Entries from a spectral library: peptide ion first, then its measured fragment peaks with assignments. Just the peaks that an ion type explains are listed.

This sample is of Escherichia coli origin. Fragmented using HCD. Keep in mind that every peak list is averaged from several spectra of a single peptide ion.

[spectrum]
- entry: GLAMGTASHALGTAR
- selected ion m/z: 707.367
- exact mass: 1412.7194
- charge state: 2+
#Ion m/z	INTENSITY	label
242.150	1.00	b3
171.113	0.78	b2
1041.545	0.78	y11
143.118	0.55	a2
812.439	0.45	y8
883.476	0.38	y9
175.119	0.33	y1
586.797	0.31	y12 2+
588.348	0.31	y6
725.406	0.30	y7
622.315	0.30	y13 2+
1172.585	0.25	y12
110.072	0.25	H immonium
404.226	0.23	y4
984.522	0.22	y10
521.277	0.22	y11 2+
517.311	0.21	y5
698.359	0.14	precursor-H2O 2+
104.053	0.13	M immonium
1243.620	0.12	y13
492.766	0.10	y10 2+
512.270	0.08	y11-H2O 2+
1023.535	0.08	y11-H2O
577.791	0.08	y12-H2O 2+
1024.523	0.06	y11-NH3
Probability correct: 99%

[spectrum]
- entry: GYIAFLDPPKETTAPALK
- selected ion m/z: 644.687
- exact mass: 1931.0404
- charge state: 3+
#Ion m/z	INTENSITY	label
576.834	1.00	y11 2+
136.075	0.65	Y immonium
193.097	0.52	a2
221.092	0.30	b2
147.113	0.22	y1
800.446	0.22	y15 2+ isotope
334.176	0.19	b3
1152.655	0.18	y11
233.165	0.17	internal-FL-CO
764.426	0.17	y14 2+
428.288	0.16	y4
219.113	0.16	internal-AF
799.944	0.15	y15 2+
260.196	0.11	y2
191.117	0.10	internal-AF-CO
1055.611	0.10	y10
376.187	0.09	internal-FLD
528.312	0.08	y10 2+
893.464	0.08	b17 2+
800.937	0.07	y15 2+ 2nd isotope
856.476	0.06	y16 2+
261.158	0.06	internal-FL
173.091	0.06	internal-TA
155.080	0.06	internal-TA-H2O
323.207	0.06	internal-PPK
690.882	0.05	y13 2+
634.345	0.05	y12 2+
447.223	0.05	internal-AFLD
405.211	0.05	b4
282.180	0.05	internal-PAL
830.455	0.05	y8
1056.597	0.05	y10 isotope
701.411	0.05	y7
226.154	0.05	internal-PK
258.145	0.04	internal-KE
Probability correct: 99%

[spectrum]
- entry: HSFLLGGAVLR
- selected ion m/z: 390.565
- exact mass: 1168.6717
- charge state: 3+
#Ion m/z	INTENSITY	label
175.119	1.00	y1
120.081	0.73	F immonium
572.352	0.67	y6
372.167	0.37	b3
485.251	0.37	b4
288.203	0.33	y2
387.272	0.29	y3
225.098	0.26	b2
515.328	0.18	y5
158.092	0.16	y1-NH3
458.309	0.13	y4
457.257	0.13	a4
271.177	0.11	y2-NH3
354.157	0.10	b3-H2O
186.089	0.07	internal-GGA
373.176	0.07	b3 isotope
285.157	0.06	internal-GGAV
467.243	0.06	b4-H2O
370.244	0.04	y3-NH3
207.088	0.03	b2-H2O
598.330	0.03	b5
Probability correct: 99%

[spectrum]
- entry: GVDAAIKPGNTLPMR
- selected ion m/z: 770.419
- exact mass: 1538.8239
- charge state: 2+
#Ion m/z	INTENSITY	label
885.458	1.00	y8
129.102	0.34	a2
1013.553	0.30	y9
414.197	0.30	b5
272.124	0.17	b3
386.199	0.14	a5
343.159	0.12	b4
1126.635	0.12	y10
258.108	0.10	internal-DAA
507.280	0.09	y9 2+
157.097	0.09	b2
403.211	0.09	y3
175.118	0.09	y1
1197.671	0.06	y11
242.186	0.06	internal-IK
527.281	0.06	b6
634.859	0.05	y12 2+
868.434	0.04	y8-NH3
788.410	0.04	y7
315.166	0.04	a4
499.285	0.04	a6
187.072	0.04	internal-DA
443.235	0.03	y8 2+
Probability correct: 99%

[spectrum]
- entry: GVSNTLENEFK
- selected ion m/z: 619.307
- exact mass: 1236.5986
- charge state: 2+
#Ion m/z	INTENSITY	label
129.102	1.00	a2
86.097	0.33	L/I immonium
666.309	0.24	y5
120.081	0.23	F immonium
157.097	0.23	b2
779.393	0.21	y6
1081.515	0.19	y9
294.181	0.18	y2
880.441	0.16	y7
147.113	0.15	y1
537.266	0.15	y4
202.082	0.12	internal-SN
130.086	0.08	y1-NH3
244.129	0.07	b3
303.129	0.07	internal-SNT
1064.494	0.07	y9-NH3
994.484	0.07	y8
226.118	0.07	b3-H2O
285.119	0.06	internal-SNT-H2O
301.151	0.05	internal-VSN
648.297	0.04	y5-H2O
520.242	0.04	y4-NH3
216.098	0.04	internal-NT
405.213	0.04	y3-H2O
1063.505	0.04	y9-H2O
197.128	0.04	internal-TL-H2O
339.166	0.04	internal-LEN-H2O
187.108	0.03	internal-VS
423.224	0.03	y3
87.056	0.03	N immonium
215.139	0.03	internal-TL
187.144	0.03	internal-TL-CO
357.176	0.03	internal-LEN
102.055	0.03	E immonium
486.220	0.03	internal-LENE
977.460	0.03	y8-NH3
Probability correct: 99%

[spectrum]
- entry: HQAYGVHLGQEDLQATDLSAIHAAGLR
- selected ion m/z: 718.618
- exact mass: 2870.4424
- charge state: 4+
#Ion m/z	INTENSITY	label
110.072	1.00	H immonium
624.359	0.53	y6
895.512	0.36	y9
668.309	0.34	b12 2+
487.300	0.33	y5
136.076	0.30	Y immonium
397.191	0.27	b7 2+
312.683	0.26	y6 2+
266.125	0.25	b2
788.881	0.21	b14 2+
737.443	0.21	y7
808.480	0.19	y8
724.851	0.18	b13 2+
416.262	0.15	y4
1224.672	0.15	y12
932.437	0.15	b17 2+
1123.624	0.14	y11
1295.712	0.13	y13
249.099	0.13	b2-NH3
1008.597	0.12	y10
175.119	0.11	y1
824.399	0.09	b15 2+
793.377	0.09	b7
101.072	0.09	Q immonium
186.088	0.08	internal-GQ
201.124	0.08	internal-LS
448.260	0.07	y9 2+
504.802	0.07	y10 2+
546.274	0.06	b10 2+
345.225	0.06	y3
610.794	0.06	b11 2+
1023.491	0.06	b19-H2O 2+
369.225	0.05	y7 2+
229.119	0.05	internal-DL
217.082	0.05	internal-TD
482.245	0.05	b9 2+
648.358	0.05	y13 2+
923.929	0.05	b17-NH3 2+
906.461	0.05	b8
185.129	0.05	internal-AI
157.134	0.05	internal-AI-CO
337.163	0.05	b3
612.839	0.04	y12 2+
270.109	0.04	internal-ATD-H2O
453.733	0.04	b8 2+
983.505	0.04	y19 2+
703.879	0.04	y14-NH3 2+
404.744	0.04	y8 2+
1059.509	0.04	b20-NH3 2+
557.249	0.04	b5
288.120	0.04	internal-ATD
248.115	0.04	b2-H2O
209.104	0.04	internal-HA
1423.766	0.04	y14
319.152	0.04	b3-H2O
141.066	0.04	internal-SA-H2O
155.082	0.03	internal-AT-H2O
159.077	0.03	internal-SA
500.227	0.03	b4
923.431	0.03	b17-H2O 2+
173.093	0.03	internal-AT
158.093	0.03	y1-NH3
299.172	0.03	y9 3+
Probability correct: 99%